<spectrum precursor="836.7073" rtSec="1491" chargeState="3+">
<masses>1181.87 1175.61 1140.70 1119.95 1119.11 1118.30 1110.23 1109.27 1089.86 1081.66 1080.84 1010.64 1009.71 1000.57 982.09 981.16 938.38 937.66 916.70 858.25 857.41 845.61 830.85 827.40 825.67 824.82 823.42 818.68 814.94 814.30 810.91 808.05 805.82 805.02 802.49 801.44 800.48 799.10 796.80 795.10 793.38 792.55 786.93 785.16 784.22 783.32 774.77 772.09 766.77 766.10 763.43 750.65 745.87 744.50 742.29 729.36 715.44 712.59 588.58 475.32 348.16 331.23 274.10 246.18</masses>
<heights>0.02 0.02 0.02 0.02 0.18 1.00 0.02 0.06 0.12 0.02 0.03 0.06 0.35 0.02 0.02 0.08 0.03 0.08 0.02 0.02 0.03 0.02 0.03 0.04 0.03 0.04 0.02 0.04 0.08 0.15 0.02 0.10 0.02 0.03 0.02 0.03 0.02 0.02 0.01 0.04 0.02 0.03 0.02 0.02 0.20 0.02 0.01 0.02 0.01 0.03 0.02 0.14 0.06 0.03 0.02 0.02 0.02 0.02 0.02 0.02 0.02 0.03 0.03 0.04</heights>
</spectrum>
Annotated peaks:
274.10 → b2
331.23 → b3
744.50 → y7
750.65 → y14^2+
808.05 → y15^2+
937.66 → y17^2+
981.16 → y18^2+
1009.71 → y19^2+
1089.86 → y20^2+
1118.30 → y21^2+
1181.87 → b22^2+
Suggested sequence: C(cam)IGC(cam)GSC(cam)VDAC(cam)QSHATGVLTLNK 99%
Calculated monoisotopic mass: 2507.1025 Da
Mass error: -1.0 ppm
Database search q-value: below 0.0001
Neutral mass: 2507.100 Da

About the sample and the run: Species sampled: Eubacterium limosum. The sample: strain: ATCC 8486; material: cells; medium: defined medium with 50 mM proline betaine; treatment: growth substrate proline betaine. Peptides were generated by digestion with trypsin. MS instrument: Orbitrap Fusion. Low-resolution MS/MS; allow 0.5 m/z on fragment masses.